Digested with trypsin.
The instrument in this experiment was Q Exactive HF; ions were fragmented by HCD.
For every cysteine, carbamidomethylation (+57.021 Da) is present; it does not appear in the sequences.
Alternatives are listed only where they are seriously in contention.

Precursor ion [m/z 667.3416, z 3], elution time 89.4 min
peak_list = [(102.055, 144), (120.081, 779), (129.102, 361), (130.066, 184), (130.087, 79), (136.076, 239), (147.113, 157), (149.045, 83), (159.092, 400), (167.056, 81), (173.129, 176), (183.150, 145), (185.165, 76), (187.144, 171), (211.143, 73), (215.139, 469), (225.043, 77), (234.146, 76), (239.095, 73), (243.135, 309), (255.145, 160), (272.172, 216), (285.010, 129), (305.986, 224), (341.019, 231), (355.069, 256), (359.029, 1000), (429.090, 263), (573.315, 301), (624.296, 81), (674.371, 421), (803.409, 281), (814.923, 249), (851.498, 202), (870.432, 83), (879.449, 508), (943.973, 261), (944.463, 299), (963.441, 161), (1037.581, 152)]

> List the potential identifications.
1. LEEIRPIWCETGMIPR - firm

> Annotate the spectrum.
y2 272.17
y5 573.32
y6 674.37
y7 803.41
y8 963.44
y13^2 814.92
y14^2 879.45
y15^2 943.97
b2 243.14
b7 851.50
b8 1037.58
y2-NH3 255.15
y14-H2O^2 870.43
a2 215.14
internal PI-CO 183.15
internal PI 211.14
imm. E 102.06
imm. W 159.09

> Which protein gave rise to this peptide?
Polyribonucleotide nucleotidyltransferase (pnp, Q18BI4), residues 323 to 338.

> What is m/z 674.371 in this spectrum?
The peak at m/z 674.371 is assigned to y6, which represents the last 6 residues (TGMIPR), charge 1+.